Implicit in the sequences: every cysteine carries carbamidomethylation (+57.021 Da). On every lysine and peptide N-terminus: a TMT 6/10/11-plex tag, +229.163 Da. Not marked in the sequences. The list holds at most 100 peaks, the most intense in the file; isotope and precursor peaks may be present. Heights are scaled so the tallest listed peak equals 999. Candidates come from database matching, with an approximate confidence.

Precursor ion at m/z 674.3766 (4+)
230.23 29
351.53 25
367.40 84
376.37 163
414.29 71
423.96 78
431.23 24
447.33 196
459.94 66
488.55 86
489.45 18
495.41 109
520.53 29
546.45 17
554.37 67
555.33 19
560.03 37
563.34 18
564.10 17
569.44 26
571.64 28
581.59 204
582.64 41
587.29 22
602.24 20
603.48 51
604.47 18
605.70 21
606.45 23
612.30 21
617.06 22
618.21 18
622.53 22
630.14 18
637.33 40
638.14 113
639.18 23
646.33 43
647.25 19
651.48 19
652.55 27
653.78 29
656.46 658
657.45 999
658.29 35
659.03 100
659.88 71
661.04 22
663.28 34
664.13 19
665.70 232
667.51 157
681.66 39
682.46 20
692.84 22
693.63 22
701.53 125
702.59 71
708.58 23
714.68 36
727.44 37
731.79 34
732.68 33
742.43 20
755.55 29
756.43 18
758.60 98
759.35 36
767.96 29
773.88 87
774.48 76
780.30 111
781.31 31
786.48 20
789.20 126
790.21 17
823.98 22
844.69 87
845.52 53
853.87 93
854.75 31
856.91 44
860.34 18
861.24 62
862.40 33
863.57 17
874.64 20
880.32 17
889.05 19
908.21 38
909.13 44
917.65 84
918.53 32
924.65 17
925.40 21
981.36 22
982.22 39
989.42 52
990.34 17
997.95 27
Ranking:
* NPLFCGAENTSLWELKK [99%]
Modifications: only the fixed ones | Chemical formula: C114[13C]12H199N26[15N]3O33S | Monoisotopic mass: 2693.4819 Da | Precursor mass error: -1.7 ppm | Share of listed intensity explained: 31% | Cleavages seen: 10 of 16 | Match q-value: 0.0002 | Source protein: CCAAT/enhancer-binding protein zeta (CEBPZ, Q03701) | Protein positions: 702-718 | Measured neutral mass: 2693.477 Da
Peak assignments: 367.40 [y2^2+], 376.37 [y1], 488.55 [y4^2+ or y8^3+], 495.41 [b7^2+], 554.37 [b3], 555.33 [b3 isotope], 581.59 [y5^2+], 638.14 [y6^2+], 665.70 [y13^3+], 667.51 [b10^2+], 701.53 [b4], 702.59 [b4 isotope], 758.60 [b12-H2O^2+], 789.20 [y9^2+], 844.69 [y10-H2O^2+], 853.87 [y10^2+], 917.65 [y12^2+], 989.42 [b7], 990.34 [b7 isotope]

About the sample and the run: Species sampled: Homo sapiens. Digested with trypsin. Instrument used: Orbitrap Fusion Lumos. Fragmentation used: CID. Fragments were measured at unit resolution, so match them within 0.5 m/z.